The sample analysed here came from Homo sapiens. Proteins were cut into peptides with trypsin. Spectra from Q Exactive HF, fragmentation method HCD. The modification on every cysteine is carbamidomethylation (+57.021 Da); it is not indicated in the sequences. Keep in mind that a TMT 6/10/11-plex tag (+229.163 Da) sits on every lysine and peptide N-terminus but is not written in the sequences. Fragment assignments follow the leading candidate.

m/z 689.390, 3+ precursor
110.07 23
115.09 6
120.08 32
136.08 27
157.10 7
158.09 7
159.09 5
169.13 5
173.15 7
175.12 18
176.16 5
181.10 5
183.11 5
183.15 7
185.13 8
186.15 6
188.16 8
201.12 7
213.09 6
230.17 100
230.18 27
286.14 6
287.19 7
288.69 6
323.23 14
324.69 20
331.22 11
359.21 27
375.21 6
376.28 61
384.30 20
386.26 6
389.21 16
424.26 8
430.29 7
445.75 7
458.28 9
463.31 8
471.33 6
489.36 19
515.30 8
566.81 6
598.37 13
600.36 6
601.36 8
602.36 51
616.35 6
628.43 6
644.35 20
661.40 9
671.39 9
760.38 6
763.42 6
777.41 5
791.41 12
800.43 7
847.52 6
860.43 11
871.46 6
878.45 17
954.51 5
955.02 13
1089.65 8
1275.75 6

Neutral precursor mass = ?
The m/z less the proton mass (1.00728), all multiplied by 3, is 2065.148 Da.

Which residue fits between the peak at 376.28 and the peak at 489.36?
The gap comes to 113.08. The residue that fits is leucine or isoleucine (L/I), residue mass 113.08.

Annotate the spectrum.
y1 +K 376.28, y2 +L 489.36, y3^2 +R 323.23, y5 +SD 847.52, y5^2 424.26, y7 +LE 1089.65, y9 +SV 1275.75, b1 +E 359.21, b2 +V 458.28, b3 +G 515.30, b4 +E 644.35, b5 +F 791.41, b6 +S 878.45, y3-NH3 628.43, b6-H2O 860.43, a1 331.22, a2 430.29, a4 616.35, a5 763.42, internal VGE 286.14, F immonium 120.08, intact tag 230.17

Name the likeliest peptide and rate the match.
EVGEFSVLESDRLK, very strong, 99%